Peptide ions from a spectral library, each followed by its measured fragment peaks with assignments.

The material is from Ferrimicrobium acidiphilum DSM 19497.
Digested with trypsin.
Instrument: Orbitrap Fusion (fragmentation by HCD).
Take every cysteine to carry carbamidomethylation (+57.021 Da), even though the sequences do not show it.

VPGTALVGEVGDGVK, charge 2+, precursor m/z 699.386
{"mz": 147.11, "int": 6}(y1)  {"mz": 169.13, "int": 6}(a2)  {"mz": 173.39, "int": 19}
{"mz": 173.41, "int": 13}  {"mz": 197.13, "int": 6}(b2)  {"mz": 233.13, "int": 4}
{"mz": 244.16, "int": 4}  {"mz": 256.10, "int": 4}  {"mz": 256.13, "int": 4}(int(PGT))
{"mz": 300.12, "int": 8}  {"mz": 303.20, "int": 13}(y3)  {"mz": 327.17, "int": 6}(int(PGTA))
{"mz": 355.20, "int": 5}(b4)  {"mz": 426.23, "int": 5}(b5)  {"mz": 440.25, "int": 13}(int(PGTAL))
{"mz": 442.26, "int": 4}  {"mz": 475.25, "int": 4}(y5)  {"mz": 521.30, "int": 4}(b6-H2O)
{"mz": 539.32, "int": 17}(b6)  {"mz": 574.32, "int": 5}(y6)  {"mz": 638.39, "int": 9}(b7)
{"mz": 640.85, "int": 17}(y14-H2O²⁺)  {"mz": 649.85, "int": 100}(y14²⁺)  {"mz": 690.38, "int": 36}(precursor-H2O²⁺)
{"mz": 703.37, "int": 4}(y7)  {"mz": 760.39, "int": 47}(y8)  {"mz": 836.46, "int": 11}
{"mz": 837.46, "int": 13}  {"mz": 859.45, "int": 31}(y9)  {"mz": 968.02, "int": 6}
{"mz": 969.53, "int": 4}  {"mz": 972.54, "int": 24}(y10)  {"mz": 1043.57, "int": 20}(y11)
{"mz": 1095.56, "int": 9}(b12)  {"mz": 1096.56, "int": 10}(b12 13C)  {"mz": 1097.57, "int": 18}
{"mz": 1144.62, "int": 6}(y12)  {"mz": 1152.58, "int": 4}(b13)  {"mz": 1201.64, "int": 33}(y13)
{"mz": 1298.69, "int": 8}(y14)
Certainty: 0.99

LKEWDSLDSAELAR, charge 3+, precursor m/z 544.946
{"mz": 159.08, "int": 4}(int(SA))  {"mz": 159.09, "int": 6}(imm(W))  {"mz": 173.13, "int": 5}(int(SL-CO))
{"mz": 175.07, "int": 4}(int(DS-CO))  {"mz": 175.12, "int": 10}(y1)  {"mz": 201.12, "int": 5}(int(SL))
{"mz": 203.07, "int": 7}(int(DS))  {"mz": 242.19, "int": 8}(b2)  {"mz": 246.16, "int": 14}(y2)
{"mz": 316.15, "int": 4}(int(DSL))  {"mz": 323.68, "int": 4}(y6²⁺)  {"mz": 359.24, "int": 39}(y3)
{"mz": 371.23, "int": 4}(b3)  {"mz": 372.69, "int": 7}  {"mz": 380.19, "int": 6}(b6²⁺)
{"mz": 413.73, "int": 7}  {"mz": 422.73, "int": 9}  {"mz": 470.27, "int": 5}(y4-H2O)
{"mz": 488.28, "int": 80}(y4)  {"mz": 494.24, "int": 5}(b8²⁺)  {"mz": 500.18, "int": 4}
{"mz": 537.76, "int": 4}(b9²⁺)  {"mz": 550.28, "int": 4}  {"mz": 557.31, "int": 7}(b4)
{"mz": 559.32, "int": 45}(y5)  {"mz": 626.33, "int": 4}  {"mz": 646.35, "int": 68}(y6)
{"mz": 672.34, "int": 13}(b5)  {"mz": 674.28, "int": 4}  {"mz": 741.36, "int": 17}(b6-H2O)
{"mz": 743.37, "int": 22}(y7-H2O)  {"mz": 759.37, "int": 34}(b6)  {"mz": 761.38, "int": 100}(y7)
{"mz": 854.44, "int": 4}(b7-H2O)  {"mz": 872.45, "int": 13}(b7)  {"mz": 874.43, "int": 9}
{"mz": 875.41, "int": 4}  {"mz": 987.48, "int": 16}(b8)  {"mz": 1056.50, "int": 5}(b9-H2O)
{"mz": 1074.51, "int": 7}(b9)
Certainty: 0.99

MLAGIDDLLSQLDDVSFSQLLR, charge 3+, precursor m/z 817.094
{"mz": 164.03, "int": 5}  {"mz": 173.39, "int": 81}  {"mz": 173.41, "int": 8}
{"mz": 175.12, "int": 11}(y1)  {"mz": 186.08, "int": 4}  {"mz": 193.38, "int": 5}
{"mz": 216.10, "int": 9}(int(SQ))  {"mz": 217.14, "int": 8}(a2)  {"mz": 245.13, "int": 11}(b2)
{"mz": 288.20, "int": 5}(y2)  {"mz": 329.19, "int": 6}(int(LSQ))  {"mz": 344.14, "int": 7}(int(IDD))
{"mz": 471.76, "int": 9}  {"mz": 486.28, "int": 6}(b5)  {"mz": 529.34, "int": 8}(y4)
{"mz": 559.24, "int": 8}  {"mz": 616.38, "int": 23}(y5)  {"mz": 637.45, "int": 6}
{"mz": 716.33, "int": 6}(b7)  {"mz": 763.45, "int": 30}(y6)  {"mz": 829.42, "int": 19}(b8)
{"mz": 850.48, "int": 100}(y7)  {"mz": 942.49, "int": 16}(b9)  {"mz": 949.55, "int": 11}(y8)
{"mz": 950.56, "int": 12}  {"mz": 1011.52, "int": 7}(b10-H2O)  {"mz": 1064.58, "int": 16}(y9)
{"mz": 1139.57, "int": 8}(b11-H2O)  {"mz": 1157.59, "int": 16}(b11)  {"mz": 1179.60, "int": 43}(y10)
{"mz": 1292.70, "int": 11}(y11)  {"mz": 1425.98, "int": 6}  {"mz": 1500.74, "int": 9}(b14)
{"mz": 1501.73, "int": 10}
Certainty: 0.99